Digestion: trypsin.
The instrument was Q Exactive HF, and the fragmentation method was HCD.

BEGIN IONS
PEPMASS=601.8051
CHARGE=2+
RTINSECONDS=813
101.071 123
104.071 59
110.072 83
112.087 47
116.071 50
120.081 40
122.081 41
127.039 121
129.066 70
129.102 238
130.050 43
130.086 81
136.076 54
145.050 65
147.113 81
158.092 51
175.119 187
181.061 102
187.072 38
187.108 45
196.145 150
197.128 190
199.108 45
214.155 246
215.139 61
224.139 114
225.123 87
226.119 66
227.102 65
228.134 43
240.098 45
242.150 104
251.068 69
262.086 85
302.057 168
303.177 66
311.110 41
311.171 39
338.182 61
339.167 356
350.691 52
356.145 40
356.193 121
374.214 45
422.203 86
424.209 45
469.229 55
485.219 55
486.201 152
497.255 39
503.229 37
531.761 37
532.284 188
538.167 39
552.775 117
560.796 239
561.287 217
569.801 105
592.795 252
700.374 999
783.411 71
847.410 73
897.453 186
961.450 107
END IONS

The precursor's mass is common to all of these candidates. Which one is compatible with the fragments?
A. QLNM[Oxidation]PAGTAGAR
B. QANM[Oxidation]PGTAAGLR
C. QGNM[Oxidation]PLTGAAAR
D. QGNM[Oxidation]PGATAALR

Answer: A
b and y ion matches: 12 for A, 1 for B, 1 for C and 1 for D.

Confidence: near certain
Assignments:
- 700.374: y8
- 339.167: b3-NH3
- 592.795: p-H2O++
- 214.155: a2
- 532.284: y6
- 175.119: y1
- 897.453: y10-CH4SO
- 486.201: b4-NH3
- 101.071: a1
- 356.193: b3
- 224.139: b2-H2O
- 961.450: y10
- 569.801: p-CH4SO++
- 242.150: b2
- 225.123: b2-NH3
- 262.086: int NM[Oxidation]
- 847.410: y9
- 783.411: y9-CH4SO
- 129.066: int AG
- 303.177: y3
- 226.119: int PAG
- 338.182: b3-H2O
- 485.219: b4-H2O
- 350.691: y8++
- 158.092: y1-NH3
- 112.087: imm R-NH3
- 374.214: y4
- 424.209: y9++
- 228.134: int LN
- 503.229: b4